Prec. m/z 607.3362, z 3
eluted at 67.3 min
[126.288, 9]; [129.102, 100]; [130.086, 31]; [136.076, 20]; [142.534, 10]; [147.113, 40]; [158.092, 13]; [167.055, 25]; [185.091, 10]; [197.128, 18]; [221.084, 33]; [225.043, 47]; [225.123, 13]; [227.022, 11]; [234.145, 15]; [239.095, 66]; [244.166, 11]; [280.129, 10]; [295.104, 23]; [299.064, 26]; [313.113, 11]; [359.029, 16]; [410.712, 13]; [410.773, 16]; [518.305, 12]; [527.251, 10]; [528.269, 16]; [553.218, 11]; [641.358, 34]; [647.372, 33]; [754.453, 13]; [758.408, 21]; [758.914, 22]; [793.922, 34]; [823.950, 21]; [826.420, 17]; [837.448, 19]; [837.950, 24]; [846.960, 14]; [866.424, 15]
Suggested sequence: RLEELITVFREEASK
Posterior probability: 99%
Mods: none
Elemental formula: C80H134N22O26
Theoretical neutral mass: 1818.9840 Da
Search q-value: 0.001
Protein: Mitochondrial tRNA methylthiotransferase CDK5RAP1 (Cdk5rap1, Q8BTW8)
Order not shown by the fragments: R1-E4, T7-V8, F9-E12
Fragment assignments: y1-H2O 129.102; y1 147.113; b5 641.358; b13 2+ 793.922; y1-NH3 130.086; b14 2+ M+1 837.950; b12 2+ M+1 758.914; b12 2+ 758.408; y14-NH3 2+ 823.950; b14 2+ 837.448; b4 528.269; y2 234.145; y7 866.424; b6 754.453

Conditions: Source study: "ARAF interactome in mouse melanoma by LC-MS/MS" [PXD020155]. The sample originates from Mus musculus. Experimental condition: strain: NRAS-mutated mouse melanoma cells; material: cultured melanoma cells; medium: HAM F-12 with 10% fetal bovine serum; extract: anti-ARAF immunoprecipitation, on-bead tryptic digest. Enzymatic digestion was performed using trypsin. Spectra from Q Exactive HF-X, fragmentation method HCD.